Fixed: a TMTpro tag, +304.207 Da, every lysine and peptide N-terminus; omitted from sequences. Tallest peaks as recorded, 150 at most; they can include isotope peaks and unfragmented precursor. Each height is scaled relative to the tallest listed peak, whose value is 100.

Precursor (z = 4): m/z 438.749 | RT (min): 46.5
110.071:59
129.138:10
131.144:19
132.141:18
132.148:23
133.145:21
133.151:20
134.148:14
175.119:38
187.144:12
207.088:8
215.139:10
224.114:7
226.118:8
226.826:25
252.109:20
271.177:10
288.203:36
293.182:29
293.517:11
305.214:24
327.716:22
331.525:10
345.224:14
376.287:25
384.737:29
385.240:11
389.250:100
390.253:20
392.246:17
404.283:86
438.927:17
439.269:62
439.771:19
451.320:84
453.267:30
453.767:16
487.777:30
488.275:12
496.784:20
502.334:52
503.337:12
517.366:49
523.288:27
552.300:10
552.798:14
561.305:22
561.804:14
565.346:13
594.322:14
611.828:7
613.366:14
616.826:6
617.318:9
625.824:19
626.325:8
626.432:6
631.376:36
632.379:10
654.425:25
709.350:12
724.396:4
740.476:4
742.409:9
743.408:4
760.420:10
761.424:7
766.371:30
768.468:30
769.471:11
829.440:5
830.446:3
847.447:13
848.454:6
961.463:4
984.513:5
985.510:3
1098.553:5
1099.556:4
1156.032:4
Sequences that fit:
#1 VLHNHSEELTLR, firm
Mods: only the fixed ones; Theoretical neutral mass: 1750.9651 Da; Matched intensity: 74%; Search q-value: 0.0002; Neutral mass: 1750.967 Da; Order taken from the database: none
Peak labels: immonium H (110.071) | tag reporter (129.138) | tag reporter (131.144) | tag reporter (132.141) | tag reporter (132.148) | tag reporter (133.145) | tag reporter (133.151) | tag reporter (134.148) | y1 (175.119) | int(LT-CO) (187.144) | int(LT) (215.139) | int(HN-CO) (224.114) | int(HN) (252.109) | y2-NH3 (271.177) | y2 (288.203) | whole tag (305.214) | b3^2 (327.716) | b6^3 (331.525) | a1 (376.287) | b4^2 (384.737) | b4^2+i (385.240) | y3 (389.250) | y3+i (390.253) | b1 (404.283) | b5^2 (453.267) | b5^2+i (453.767) | b6-H2O^2 (487.777) | b6-H2O^2+i (488.275) | b6^2 (496.784) | y4 (502.334) | y4+i (503.337) | b2 (517.366) | b7-H2O^2 (552.300) | b7-H2O^2+i (552.798) | b7^2 (561.305) | b7^2+i (561.804) | y5-H2O (613.366) | b8-H2O^2 (616.826) | b8-NH3^2 (617.318) | b8^2 (625.824) | b8^2+i (626.325) | a3 (626.432) | y5 (631.376) | y5+i (632.379) | b3 (654.425) | a4 (740.476) | y6-H2O (742.409) | y6-H2O+i (743.408) | y6 (760.420) | y6+i (761.424) | b4 (768.468) | b4+i (769.471) | y7-H2O (829.440) | y7-H2O+i (830.446) | y7 (847.447) | y7+i (848.454) | y8 (984.513) | y8+i (985.510) | y9 (1098.553) | y9+i (1099.556)

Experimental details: Digestion: trypsin. Recorded on Orbitrap Fusion Lumos.